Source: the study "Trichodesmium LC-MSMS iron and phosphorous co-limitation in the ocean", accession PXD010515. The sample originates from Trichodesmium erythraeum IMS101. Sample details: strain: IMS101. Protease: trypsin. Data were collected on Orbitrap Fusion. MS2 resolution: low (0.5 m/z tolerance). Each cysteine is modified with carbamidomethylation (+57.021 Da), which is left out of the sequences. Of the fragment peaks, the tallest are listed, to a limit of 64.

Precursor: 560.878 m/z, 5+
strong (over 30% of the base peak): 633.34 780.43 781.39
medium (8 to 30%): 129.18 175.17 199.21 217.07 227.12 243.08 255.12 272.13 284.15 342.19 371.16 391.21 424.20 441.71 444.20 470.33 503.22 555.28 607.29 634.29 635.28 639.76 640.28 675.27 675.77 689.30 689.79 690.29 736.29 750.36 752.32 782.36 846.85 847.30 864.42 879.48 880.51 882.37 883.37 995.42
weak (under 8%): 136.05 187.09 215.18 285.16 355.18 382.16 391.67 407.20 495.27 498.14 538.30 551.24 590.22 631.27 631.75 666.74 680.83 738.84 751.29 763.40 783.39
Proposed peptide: KYDCANESRPGVVSELLTPEEAAHK
Reliability: 99%
PTMs: only the fixed ones; Explained intensity: 23%; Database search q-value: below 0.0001; Source protein: FeMo cofactor biosynthesis protein NifB (Tery_4133, Q10X83)
Fragment ions:
y2 284.15
y3 355.18
y5 555.28
y7^2 391.21
y8 882.37
y9 995.42
b3 407.20
b6 752.32
b11^2 639.76
b12^2 689.30
b13^2 738.84
b15^2 846.85
y1-18 129.18
y5-17 538.30
y7-18 763.40
y8-18 or b7-17 864.42
imm. Y 136.05
y8 M+1 883.37